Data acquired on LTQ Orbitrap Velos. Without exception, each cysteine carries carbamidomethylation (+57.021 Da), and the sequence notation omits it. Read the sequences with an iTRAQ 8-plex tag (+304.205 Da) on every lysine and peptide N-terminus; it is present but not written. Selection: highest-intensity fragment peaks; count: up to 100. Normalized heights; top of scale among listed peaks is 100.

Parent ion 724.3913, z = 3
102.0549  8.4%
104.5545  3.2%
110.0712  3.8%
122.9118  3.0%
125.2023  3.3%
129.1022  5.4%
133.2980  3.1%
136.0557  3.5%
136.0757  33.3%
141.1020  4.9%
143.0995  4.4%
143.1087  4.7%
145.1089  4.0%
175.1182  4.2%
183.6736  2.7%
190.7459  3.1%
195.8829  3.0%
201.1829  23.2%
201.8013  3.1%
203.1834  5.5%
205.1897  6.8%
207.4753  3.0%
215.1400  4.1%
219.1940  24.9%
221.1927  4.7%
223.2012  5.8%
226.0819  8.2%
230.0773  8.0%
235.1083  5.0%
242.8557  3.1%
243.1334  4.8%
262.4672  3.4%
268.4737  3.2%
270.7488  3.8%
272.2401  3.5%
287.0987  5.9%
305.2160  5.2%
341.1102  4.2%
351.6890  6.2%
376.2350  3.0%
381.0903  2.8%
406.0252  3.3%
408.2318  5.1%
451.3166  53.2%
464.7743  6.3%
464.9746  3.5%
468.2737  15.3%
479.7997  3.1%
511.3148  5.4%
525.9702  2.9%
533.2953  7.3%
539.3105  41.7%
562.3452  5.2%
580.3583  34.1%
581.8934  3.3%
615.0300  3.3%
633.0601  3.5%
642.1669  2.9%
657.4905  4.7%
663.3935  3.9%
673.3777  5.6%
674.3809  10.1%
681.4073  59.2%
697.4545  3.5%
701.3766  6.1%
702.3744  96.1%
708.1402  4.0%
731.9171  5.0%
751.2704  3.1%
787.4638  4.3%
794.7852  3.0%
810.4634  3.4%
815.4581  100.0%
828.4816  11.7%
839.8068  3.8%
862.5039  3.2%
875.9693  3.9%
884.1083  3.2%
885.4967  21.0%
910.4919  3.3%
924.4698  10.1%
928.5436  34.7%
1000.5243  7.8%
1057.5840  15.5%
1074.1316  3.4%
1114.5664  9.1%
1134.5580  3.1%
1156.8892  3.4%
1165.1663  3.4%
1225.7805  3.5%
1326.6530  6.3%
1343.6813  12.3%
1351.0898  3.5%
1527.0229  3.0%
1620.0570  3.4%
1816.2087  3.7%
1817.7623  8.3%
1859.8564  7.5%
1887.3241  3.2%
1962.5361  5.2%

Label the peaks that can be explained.
y(1) +K 451.3166 | y(2) +E 580.3583 | y(3) +T 681.4073 | y(4) +F 828.4816 | y(5) +G 885.4967 | y(6) +D 1000.5243 | y(7) +N 1114.5664 | b(1) +Y 468.2737 | b(2) +A 539.3105 | b(3) +Y 702.3744 | b(4) +I 815.4581 | b(5) +I 928.5436 | b(6) +E 1057.5840 | b(9) +NDG 1343.6813 | y(2)-H2O 562.3452 | y(3)-H2O 663.3935 | y(4)-H2O 810.4634 | b(9)-NH3 1326.6530 | a(2) 511.3148 | a(3) 674.3809 | a(4) 787.4638 | int(IE-CO) 215.1400 | int(ND) 230.0773 | int(AY) 235.1083 | int(IE) 243.1334 | int(NDG) 287.0987 | immonium E 102.0549 | immonium Y 136.0757 | whole tag 305.2160

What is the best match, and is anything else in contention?
YAYIIENDGFTEK
Confidence in the match: 99%

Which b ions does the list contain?
b1, b2, b3, b4, b5, b6 and b9.